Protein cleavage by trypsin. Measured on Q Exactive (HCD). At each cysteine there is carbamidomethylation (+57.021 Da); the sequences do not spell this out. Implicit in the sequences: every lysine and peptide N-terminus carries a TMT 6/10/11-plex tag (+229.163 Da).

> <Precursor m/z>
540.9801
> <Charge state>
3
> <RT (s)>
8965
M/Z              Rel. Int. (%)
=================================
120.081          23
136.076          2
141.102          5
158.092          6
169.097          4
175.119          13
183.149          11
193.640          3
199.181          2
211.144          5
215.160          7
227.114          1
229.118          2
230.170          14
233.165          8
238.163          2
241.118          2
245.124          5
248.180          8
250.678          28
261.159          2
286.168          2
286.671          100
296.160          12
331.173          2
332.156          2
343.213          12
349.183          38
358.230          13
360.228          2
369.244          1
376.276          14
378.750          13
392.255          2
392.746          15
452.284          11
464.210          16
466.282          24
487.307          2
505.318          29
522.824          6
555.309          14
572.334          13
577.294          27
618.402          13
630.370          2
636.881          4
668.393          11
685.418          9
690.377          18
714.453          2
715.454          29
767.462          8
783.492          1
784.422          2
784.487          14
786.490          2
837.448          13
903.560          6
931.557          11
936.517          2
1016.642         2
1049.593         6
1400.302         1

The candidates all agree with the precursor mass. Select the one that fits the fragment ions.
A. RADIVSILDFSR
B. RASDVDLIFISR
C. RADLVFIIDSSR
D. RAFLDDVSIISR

C fits best.

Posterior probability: 0.99
What each peak is: 120.081 [immonium F], 158.092 [y_1-NH3], 175.119 [y_1], 193.640 [b_1++], 229.118 [internal DL], 230.170 [tag ion], 233.165 [internal FI-CO], 245.124 [y_2-NH3], 261.159 [internal FI], 286.671 [b_3++], 331.173 [y_3-H2O], 332.156 [y_3-NH3], 343.213 [b_4++], 349.183 [y_3], 360.228 [internal LVF], 392.746 [b_5++], 464.210 [y_4], 466.282 [b_6++], 522.824 [b_7++], 555.309 [b_3-NH3], 572.334 [b_3], 577.294 [y_5], 636.881 [b_9++], 668.393 [b_4-NH3], 685.418 [b_4], 690.377 [y_6], 767.462 [b_5-NH3], 784.487 [b_5], 837.448 [y_7], 903.560 [a_6], 931.557 [b_6], 936.517 [y_8], 1049.593 [y_9]